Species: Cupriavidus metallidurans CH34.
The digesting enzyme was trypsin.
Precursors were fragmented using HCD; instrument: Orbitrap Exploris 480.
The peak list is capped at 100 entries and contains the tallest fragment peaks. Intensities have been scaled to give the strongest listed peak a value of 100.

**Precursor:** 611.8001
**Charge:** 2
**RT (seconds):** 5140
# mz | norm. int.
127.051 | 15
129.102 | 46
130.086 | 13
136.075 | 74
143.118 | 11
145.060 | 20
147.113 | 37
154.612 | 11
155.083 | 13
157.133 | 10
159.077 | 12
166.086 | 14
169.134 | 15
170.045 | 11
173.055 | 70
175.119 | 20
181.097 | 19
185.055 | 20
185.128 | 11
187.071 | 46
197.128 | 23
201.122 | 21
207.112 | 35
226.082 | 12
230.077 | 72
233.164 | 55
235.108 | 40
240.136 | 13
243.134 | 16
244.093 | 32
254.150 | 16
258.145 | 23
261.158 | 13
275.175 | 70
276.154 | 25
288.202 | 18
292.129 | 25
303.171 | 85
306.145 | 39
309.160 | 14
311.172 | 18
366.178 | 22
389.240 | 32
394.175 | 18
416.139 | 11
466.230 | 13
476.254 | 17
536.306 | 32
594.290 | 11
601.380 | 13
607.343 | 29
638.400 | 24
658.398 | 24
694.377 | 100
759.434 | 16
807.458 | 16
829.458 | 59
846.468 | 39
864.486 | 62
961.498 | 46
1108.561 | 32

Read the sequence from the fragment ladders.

Converting the precursor at m/z 611.8001 (2+) to neutral mass gives 1221.586 Da.

y series | from C-terminus | start H2O + H+ (19.018):
y1 147.113: +128.095 = K
y2 276.154: +129.041 = E
y3 389.240: +113.086 = L/I
y4 536.306: +147.066 = F
y5 607.343: +71.037 = A
y6 694.377: +87.034 = S
y7 807.458: +113.081 = L/I
y8 864.486: +57.028 = G
Delta (MH+ - last y): 358.11 = a gap, left open

With a proton (1.007) as the starting point, the b ladder from the N-terminus reads:
b2 173.055: +172.048 = a gap, perhaps D + G
b3 230.077: +57.022 = G
b? 416.139: +186.062 = a gap, perhaps W, or A + D, or E + G

From b 230.077, y 864.486 and the neutral mass: 129.04 = E

Combined: {172.048}GEGLSAFLEK. These steps give only the mass of each gap. Mass does not tell L from I, so L stands for either.

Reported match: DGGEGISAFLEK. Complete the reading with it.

172.048 = DG (calculated 172.048)
Peptide mass: 1221.588 Da (calculated).

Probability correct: 0.99
Interpreted peaks: {"y1": 147.11, "y2": 276.15, "y3": 389.24, "y4": 536.31, "y5": 607.34, "y6": 694.38, "y7": 807.46, "y8": 864.49, "b2": 173.06, "b3": 230.08, "b5": 416.14, "y1-H2O": 129.10, "y1-NH3": 130.09, "y2-H2O": 258.15, "y8-H2O": 846.47, "a2": 145.06, "internal-GGE-H2O": 226.08, "internal-GGE": 244.09, "internal-SAF": 306.15}